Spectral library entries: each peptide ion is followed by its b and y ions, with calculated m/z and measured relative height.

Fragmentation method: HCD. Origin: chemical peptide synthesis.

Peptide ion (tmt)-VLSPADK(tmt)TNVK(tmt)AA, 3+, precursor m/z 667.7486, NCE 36
329.239; 609 = b1
442.323; 370 = b2
518.350; 170 = y3
529.355; 360 = b3
585.368; 80 = b7^2
595.387; 999 = y7^2
617.418; 70 = y4
635.892; 80 = b8^2
652.901; 70 = y8^2
688.419; 20 = y9^2
692.914; 130 = b9^2
697.445; 40 = b5
731.461; 80 = y5
736.945; 340 = y10^2
742.448; 90 = b10^2
780.461; 260 = y11^2
812.472; 300 = b6
832.509; 70 = y6
837.004; 320 = y12^2
1189.767; 10 = y7
1472.884; 10 = y10

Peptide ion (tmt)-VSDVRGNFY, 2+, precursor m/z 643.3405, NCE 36
182.081; 50 = y1
329.150; 70 = y2
329.239; 130 = b1
393.737; 80 = b5^2
416.271; 60 = b2
422.248; 20 = b6^2
479.269; 60 = b7^2
531.298; 999 = b3
552.804; 30 = b8^2
630.366; 150 = b4
656.315; 30 = y5
755.383; 919 = y6
870.410; 20 = y7
957.442; 140 = y8

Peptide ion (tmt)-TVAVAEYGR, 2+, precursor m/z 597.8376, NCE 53
175.119; 739 = y1
232.140; 180 = y2
331.218; 689 = b1
383.198; 10 = y7^2
395.204; 340 = y3
430.286; 609 = b2
501.323; 999 = b3
524.246; 30 = y4
595.283; 60 = y5
600.392; 380 = b4
671.429; 110 = b5
694.352; 20 = y6
765.389; 30 = y7
800.472; 20 = b6
864.457; 10 = y8

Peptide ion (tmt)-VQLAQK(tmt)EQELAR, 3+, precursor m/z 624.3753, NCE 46
175.119; 999 = y1
246.156; 140 = y2
329.239; 709 = b1
359.240; 370 = y3
457.297; 999 = b2
488.283; 120 = y4
551.825; 20 = y7^2
563.871; 160 = b6^2
570.381; 519 = b3
615.854; 20 = y8^2
616.341; 330 = y5
628.392; 200 = b7^2
641.418; 360 = b4
651.372; 60 = y9^2
692.422; 120 = b8^2
707.914; 40 = y10^2
745.384; 160 = y6
756.943; 100 = b9^2
769.477; 240 = b5
771.944; 50 = y11^2
1102.642; 50 = y7
1230.700; 40 = y8
1301.737; 80 = y9
1414.822; 40 = y10
1542.880; 70 = y11

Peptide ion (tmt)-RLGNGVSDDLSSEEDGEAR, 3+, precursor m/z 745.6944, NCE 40
175.119; 270 = y1
193.639; 40 = b1^2
246.156; 350 = y2
335.714; 40 = b4^2
364.224; 150 = b5^2
375.199; 10 = y3
386.271; 40 = b1
413.758; 60 = b6^2
432.220; 539 = y4
457.274; 50 = b7^2
514.788; 310 = b8^2
547.247; 130 = y5
556.377; 10 = b3
572.301; 999 = b9^2
628.843; 70 = b10^2
670.420; 20 = b4
672.359; 80 = b11^2
676.290; 160 = y6
715.875; 30 = b12^2
727.441; 80 = b5
780.397; 40 = b13^2
805.332; 100 = y7
826.510; 20 = b6
844.918; 10 = b14^2
892.364; 200 = y8
902.432; 40 = b15^2
913.542; 10 = b7
930.942; 20 = b16^2
979.396; 350 = y9
1028.569; 60 = b8
1030.982; 10 = b18^2
1092.480; 140 = y10
1143.596; 190 = b9
1207.507; 90 = y11
1256.680; 20 = b10
1322.534; 10 = y12
1409.566; 40 = y13

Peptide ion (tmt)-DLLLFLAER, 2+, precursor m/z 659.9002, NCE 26
175.119; 999 = y1
304.162; 50 = y2
345.197; 420 = b1
375.199; 60 = y3
458.281; 260 = b2
488.283; 80 = y4
571.365; 310 = b3
635.351; 180 = y5
684.449; 380 = b4
748.435; 240 = y6
831.518; 430 = b5
861.519; 220 = y7
944.602; 370 = b6
974.603; 380 = y8
1015.639; 260 = b7
1144.682; 669 = b8

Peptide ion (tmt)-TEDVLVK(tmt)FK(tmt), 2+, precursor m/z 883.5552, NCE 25
331.218; 150 = b1
376.276; 350 = y1
460.260; 240 = b2
523.344; 340 = y2
575.287; 999 = b3
596.415; 599 = y6^2
622.387; 150 = b7^2
653.929; 120 = y7^2
674.356; 270 = b4
695.921; 150 = b8^2
787.440; 290 = b5
880.602; 559 = y3
886.508; 440 = b6
979.670; 270 = y4
1092.755; 240 = y5
1191.823; 769 = y6
1243.766; 260 = b7
1306.850; 200 = y7
1390.835; 160 = b8
1435.892; 80 = y8

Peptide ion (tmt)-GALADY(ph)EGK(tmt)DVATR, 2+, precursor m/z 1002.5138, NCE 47
175.119; 629 = y1
276.167; 130 = y2
287.192; 769 = b1
347.204; 180 = y3
358.229; 999 = b2
446.272; 979 = y4
471.313; 420 = b3
488.293; 10 = y7^2
542.350; 170 = b4
561.299; 90 = y5
657.377; 509 = b5
779.881; 10 = b10^2
900.407; 20 = b6
918.557; 10 = y6
975.578; 100 = y7
1104.621; 10 = y8
1533.715; 10 = y11

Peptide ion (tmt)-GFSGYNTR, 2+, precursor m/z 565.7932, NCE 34
175.119; 999 = y1
276.167; 150 = y2
287.192; 290 = b1
390.210; 50 = y3
434.260; 220 = b2
521.292; 220 = b3
553.273; 30 = y4
578.314; 649 = b4
610.294; 120 = y5
697.326; 170 = y6
741.377; 490 = b5
844.395; 120 = y7
855.420; 430 = b6
956.468; 240 = b7

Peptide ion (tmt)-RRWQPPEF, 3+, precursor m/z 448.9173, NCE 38
166.086; 999 = y1
271.690; 158 = b2^2
364.730; 421 = b3^2
386.271; 53 = b1
392.182; 184 = y3
428.759; 842 = b4^2
477.285; 263 = b5^2
489.234; 158 = y4
525.812; 210 = b6^2
542.372; 26 = b2
590.333; 526 = b7^2
856.510; 26 = b4

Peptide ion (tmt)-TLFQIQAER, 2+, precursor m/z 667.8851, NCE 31
175.119; 959 = y1
304.162; 60 = y2
331.218; 549 = b1
375.199; 110 = y3
444.302; 490 = b2
503.257; 130 = y4
591.370; 420 = b3
616.341; 150 = y5
719.429; 999 = b4
744.400; 280 = y6
832.513; 579 = b5
891.468; 569 = y7
960.572; 430 = b6
1004.552; 609 = y8
1031.609; 280 = b7
1160.651; 509 = b8